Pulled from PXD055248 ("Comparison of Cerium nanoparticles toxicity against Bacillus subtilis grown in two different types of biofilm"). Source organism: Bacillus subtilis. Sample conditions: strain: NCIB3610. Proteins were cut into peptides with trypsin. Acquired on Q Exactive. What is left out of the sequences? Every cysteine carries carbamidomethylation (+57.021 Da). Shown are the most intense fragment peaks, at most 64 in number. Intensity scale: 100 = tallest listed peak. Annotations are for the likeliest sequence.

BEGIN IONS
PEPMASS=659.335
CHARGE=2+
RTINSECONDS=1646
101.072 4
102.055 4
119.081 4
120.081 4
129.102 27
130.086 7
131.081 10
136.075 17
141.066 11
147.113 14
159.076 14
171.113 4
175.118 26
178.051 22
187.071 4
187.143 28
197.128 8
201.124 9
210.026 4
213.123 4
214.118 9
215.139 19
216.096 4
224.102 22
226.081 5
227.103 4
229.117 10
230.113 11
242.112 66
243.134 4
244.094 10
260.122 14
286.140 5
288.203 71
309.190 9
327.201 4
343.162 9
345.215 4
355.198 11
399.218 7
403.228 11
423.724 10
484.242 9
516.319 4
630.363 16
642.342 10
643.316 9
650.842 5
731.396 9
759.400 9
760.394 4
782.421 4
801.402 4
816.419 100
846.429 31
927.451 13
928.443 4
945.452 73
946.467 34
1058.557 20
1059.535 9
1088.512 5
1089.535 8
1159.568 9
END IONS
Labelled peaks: y(1) +R at 175.118; y(2) +I at 288.203; y(3) +D at 403.228; y(4) +I at 516.319; y(5) +N at 630.363; y(6) +E at 759.400; y(7) +G at 816.419; y(8) +E at 945.452; y(9) +L at 1058.557; b(2) +GT at 159.076; b(3) +T at 260.122; y(8)-H2O at 927.451; y(8)-NH3 at 928.443; b(2)-H2O at 141.066; b(3)-H2O at 242.112; b(4)-H2O at 355.198; b(5)-H2O at 484.242; a(2) at 131.081; internal EG at 187.071; internal TL-CO at 187.143; internal TL-H2O at 197.128; internal ID-CO at 201.124; internal TL at 215.139; internal EN-CO at 216.096; internal EN-H2O at 226.081; internal ID at 229.117; internal LE at 243.134; internal EN at 244.094; internal NID at 343.162; E immonium at 102.055
Candidate: GTTLEGENIDIR (confidence 0.99)
PTMs: none
Elemental formula: C54H92N16O22
Matched intensity: 64%
Bonds covered: 10 of 11
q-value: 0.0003
Protein: Peptide deformylase 2 (defB, Q45495)
Location: 131-142
Measured neutral mass: 1316.655 Da
Order taken from the database: G1-T2